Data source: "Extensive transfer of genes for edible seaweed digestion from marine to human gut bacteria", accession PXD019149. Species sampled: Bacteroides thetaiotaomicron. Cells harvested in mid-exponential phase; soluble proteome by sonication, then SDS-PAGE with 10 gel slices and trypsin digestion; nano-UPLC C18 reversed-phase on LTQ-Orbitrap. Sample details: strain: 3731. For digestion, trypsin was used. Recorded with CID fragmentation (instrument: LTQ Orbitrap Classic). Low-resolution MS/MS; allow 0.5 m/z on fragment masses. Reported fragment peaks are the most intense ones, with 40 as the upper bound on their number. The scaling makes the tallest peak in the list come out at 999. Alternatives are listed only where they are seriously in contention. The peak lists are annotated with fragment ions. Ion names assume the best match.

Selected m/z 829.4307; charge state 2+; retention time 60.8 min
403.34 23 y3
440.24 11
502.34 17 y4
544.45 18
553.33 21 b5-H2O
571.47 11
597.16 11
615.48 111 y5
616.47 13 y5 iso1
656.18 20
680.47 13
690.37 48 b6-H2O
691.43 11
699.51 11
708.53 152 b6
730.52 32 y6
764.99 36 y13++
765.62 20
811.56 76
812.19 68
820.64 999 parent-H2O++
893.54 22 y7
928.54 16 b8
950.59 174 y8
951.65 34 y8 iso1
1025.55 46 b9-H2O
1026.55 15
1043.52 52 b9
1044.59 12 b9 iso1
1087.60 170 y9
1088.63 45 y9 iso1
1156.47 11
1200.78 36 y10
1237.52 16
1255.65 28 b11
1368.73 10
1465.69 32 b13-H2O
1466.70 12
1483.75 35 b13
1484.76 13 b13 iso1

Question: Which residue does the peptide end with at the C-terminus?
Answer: That is arginine (R).

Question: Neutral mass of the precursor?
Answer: 1656.847 Da, the result of (m/z minus 1.00728) times 2.

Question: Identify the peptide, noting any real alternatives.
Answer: ELSQLHGYDLVLDR - firm, 99%

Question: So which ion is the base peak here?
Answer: m/z 820.64 = parent-H2O++; the whole peptide after loss of water.